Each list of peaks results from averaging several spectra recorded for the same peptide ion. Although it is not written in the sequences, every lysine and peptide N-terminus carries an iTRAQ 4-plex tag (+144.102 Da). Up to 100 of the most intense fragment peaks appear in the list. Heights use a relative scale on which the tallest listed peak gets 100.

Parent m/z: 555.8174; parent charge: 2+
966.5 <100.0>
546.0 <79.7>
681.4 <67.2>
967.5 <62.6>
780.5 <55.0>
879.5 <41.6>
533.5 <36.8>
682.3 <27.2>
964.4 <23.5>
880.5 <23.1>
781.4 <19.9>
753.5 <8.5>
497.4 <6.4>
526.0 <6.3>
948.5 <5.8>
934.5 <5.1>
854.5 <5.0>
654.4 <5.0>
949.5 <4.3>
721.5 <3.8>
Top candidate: SVVYETLR (high)
Modifications: only the fixed ones
Elemental formula: C47[13C]3H83N12[15N]O15
Matched intensity: 40%
Backbone bonds with an ion: 3 of 7
Taxon: Arabidopsis thaliana
Residues the ladder does not order: Y4-R8
Interpreted peaks:
| m/z | ion |
|---|---|
| 681.4 | y5 |
| 682.3 | y5 M+1 |
| 780.5 | y6 |
| 781.4 | y6 M+1 |
| 879.5 | y7 |
| 880.5 | y7 M+1 |

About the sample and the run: The sample under study is from Arabidopsis thaliana. Precursor fragmentation: CID. Fragment m/z values are accurate only to about 0.5.